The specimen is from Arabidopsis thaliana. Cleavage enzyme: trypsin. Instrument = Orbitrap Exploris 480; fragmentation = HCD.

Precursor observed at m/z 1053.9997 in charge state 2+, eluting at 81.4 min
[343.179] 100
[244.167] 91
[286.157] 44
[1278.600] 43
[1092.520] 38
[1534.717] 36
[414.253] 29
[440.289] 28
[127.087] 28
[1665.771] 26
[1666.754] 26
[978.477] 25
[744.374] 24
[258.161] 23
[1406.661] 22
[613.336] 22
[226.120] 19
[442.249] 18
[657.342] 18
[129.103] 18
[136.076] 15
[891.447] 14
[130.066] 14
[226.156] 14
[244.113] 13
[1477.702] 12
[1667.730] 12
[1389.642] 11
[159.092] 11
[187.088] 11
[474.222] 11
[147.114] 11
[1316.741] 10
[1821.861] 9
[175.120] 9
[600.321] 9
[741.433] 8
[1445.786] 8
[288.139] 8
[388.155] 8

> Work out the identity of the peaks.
[(147.114, "y1 +K"), (244.167, "y2 +P"), (440.289, "y4 +PV"), (600.321, "y5 +C[Carbamidomethyl]"), (657.342, "y6 +G"), (744.374, "y7 +S"), (891.447, "y8 +F"), (978.477, "y9 +S"), (1092.520, "y10 +N"), (1278.600, "y11 +W"), (1406.661, "y12 +Q"), (1477.702, "y13 +A"), (1534.717, "y14 +G"), (1665.771, "y15 +M"), (1821.861, "y17 +GV"), (286.157, "b2 +VW"), (343.179, "b3 +G"), (442.249, "b4 +V"), (1667.730, "b15"), (129.103, "y1-H2O"), (226.156, "y2-H2O"), (1389.642, "y12-NH3"), (258.161, "a2"), (414.253, "a4"), (288.139, "int. GVM"), (474.222, "int. WGVM"), (159.092, "imm(W)")]

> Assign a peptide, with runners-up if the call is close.
VWGVMGAQWNSFSGC[Carbamidomethyl]PVPK (0.99)

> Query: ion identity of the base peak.
Ion: b3. m/z: 343.179. Corresponds to the first 3 residues (VWG), charge 1+.

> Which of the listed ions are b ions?
b2, b3, b4 and b15.